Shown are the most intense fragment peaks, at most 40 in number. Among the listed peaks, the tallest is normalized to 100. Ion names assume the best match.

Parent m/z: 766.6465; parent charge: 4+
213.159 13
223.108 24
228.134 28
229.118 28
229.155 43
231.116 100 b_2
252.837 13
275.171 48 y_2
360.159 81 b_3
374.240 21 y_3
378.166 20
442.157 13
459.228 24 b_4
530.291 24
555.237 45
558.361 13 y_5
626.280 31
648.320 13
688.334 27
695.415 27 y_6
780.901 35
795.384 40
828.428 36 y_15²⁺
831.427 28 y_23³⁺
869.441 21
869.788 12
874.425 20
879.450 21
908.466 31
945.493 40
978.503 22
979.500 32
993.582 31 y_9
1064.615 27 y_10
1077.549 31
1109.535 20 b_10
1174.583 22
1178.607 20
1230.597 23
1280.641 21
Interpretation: MVEVLAEEAHVVTPMSEFAGQIHAIVKQ, fairly high, 90%
Molecular formula: C136H219N35O41S2 | Calculated mass: 3062.5569 Da | Precursor error: -0.0 ppm | Explained intensity: 39% | Bond coverage: 12 of 27 | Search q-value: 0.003 | Source protein: Vitellogenin (NEMVEDRAFT_v1g205229, A7S177) | Protein positions: 308-335 | Precursor neutral mass: 3062.557 Da | Specificity: one end was not made by the enzyme | Residues whose order the peaks leave open: M1-V2, A6-H10, V11-T13, P14-F18, G20-I22, A24-I25, K27-Q28

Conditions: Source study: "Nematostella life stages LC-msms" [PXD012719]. In terms of species, the sample is from Nematostella vectensis. Proteins were cut into peptides with trypsin. The fragmentation method was HCD, and the measurements were made on Q Exactive.